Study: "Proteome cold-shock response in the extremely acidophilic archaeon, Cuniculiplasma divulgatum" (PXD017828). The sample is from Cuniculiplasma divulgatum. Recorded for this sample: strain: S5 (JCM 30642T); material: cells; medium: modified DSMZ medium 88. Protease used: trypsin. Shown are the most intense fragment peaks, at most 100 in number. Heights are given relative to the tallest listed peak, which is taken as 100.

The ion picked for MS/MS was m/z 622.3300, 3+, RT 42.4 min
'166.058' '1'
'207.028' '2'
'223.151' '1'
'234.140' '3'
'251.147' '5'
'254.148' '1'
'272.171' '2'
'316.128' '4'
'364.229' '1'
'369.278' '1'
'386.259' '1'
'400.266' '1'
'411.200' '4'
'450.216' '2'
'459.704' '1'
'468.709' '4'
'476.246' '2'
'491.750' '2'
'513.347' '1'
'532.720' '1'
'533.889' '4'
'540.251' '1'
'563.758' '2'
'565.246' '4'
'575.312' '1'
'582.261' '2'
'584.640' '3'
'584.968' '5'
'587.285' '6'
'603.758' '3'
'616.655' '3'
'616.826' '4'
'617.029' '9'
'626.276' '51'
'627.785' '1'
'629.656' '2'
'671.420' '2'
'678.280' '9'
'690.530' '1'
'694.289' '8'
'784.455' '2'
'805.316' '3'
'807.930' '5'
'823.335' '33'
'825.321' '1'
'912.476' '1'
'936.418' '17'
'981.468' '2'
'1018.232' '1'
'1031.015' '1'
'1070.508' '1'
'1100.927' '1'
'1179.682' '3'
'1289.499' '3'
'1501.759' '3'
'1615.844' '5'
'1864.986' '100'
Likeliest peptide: IHLNNTINNC(cam)GTIKPR (strong)
Mods: carbamidomethylation on C10 | Chemical formula: C78H133N27O24S | Calculated monoisotopic mass: 1863.9737 Da | Precursor mass error: -3.0 ppm | Share of listed intensity explained: 37% | Backbone bonds with an ion: 7 of 15 | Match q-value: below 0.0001 | From protein: Small ribosomal subunit protein uS8 (rps8, A0A1N5VXR1) | Measured neutral mass: 1863.968 Da
Annotated peaks: y2 at 272.17, y3 at 400.27, y4 at 513.35, y6 at 671.42, y13 at 1501.76, y14^2 at 807.93, y15^3 at 584.64, b2 at 251.15, b3 at 364.23, a2 at 223.15, prec-NH3^3 at 616.66, prec at 1864.99